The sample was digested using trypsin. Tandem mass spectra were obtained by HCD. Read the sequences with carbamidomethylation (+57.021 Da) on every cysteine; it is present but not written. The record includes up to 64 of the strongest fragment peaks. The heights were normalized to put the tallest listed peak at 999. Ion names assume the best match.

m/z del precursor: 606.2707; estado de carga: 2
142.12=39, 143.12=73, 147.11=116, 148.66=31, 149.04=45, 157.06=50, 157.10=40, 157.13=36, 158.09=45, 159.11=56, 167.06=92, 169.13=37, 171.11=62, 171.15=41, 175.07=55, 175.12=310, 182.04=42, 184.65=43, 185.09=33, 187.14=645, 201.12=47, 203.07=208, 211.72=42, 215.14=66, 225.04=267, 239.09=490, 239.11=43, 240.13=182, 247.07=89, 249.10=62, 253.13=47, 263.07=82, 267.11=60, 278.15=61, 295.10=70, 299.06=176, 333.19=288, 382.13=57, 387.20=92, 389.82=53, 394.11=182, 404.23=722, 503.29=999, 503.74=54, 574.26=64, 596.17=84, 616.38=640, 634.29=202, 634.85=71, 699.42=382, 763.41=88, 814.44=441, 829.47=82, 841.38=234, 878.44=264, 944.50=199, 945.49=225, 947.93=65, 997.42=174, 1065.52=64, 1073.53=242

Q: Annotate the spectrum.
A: {"175.12": "y1", "333.19": "y3", "404.23": "y4", "503.29": "y5", "616.38": "y6", "763.41": "y7", "878.44": "y8", "203.07": "b2", "596.17": "b5", "158.09": "y1-NH3", "387.20": "y4-NH3", "699.42": "y7-CH4SO", "814.44": "y8-CH4SO", "175.07": "a2", "394.11": "int. MDM[Oxidation]"}

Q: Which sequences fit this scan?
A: SDMDM[Oxidation]IVAGTR (prob. 99%)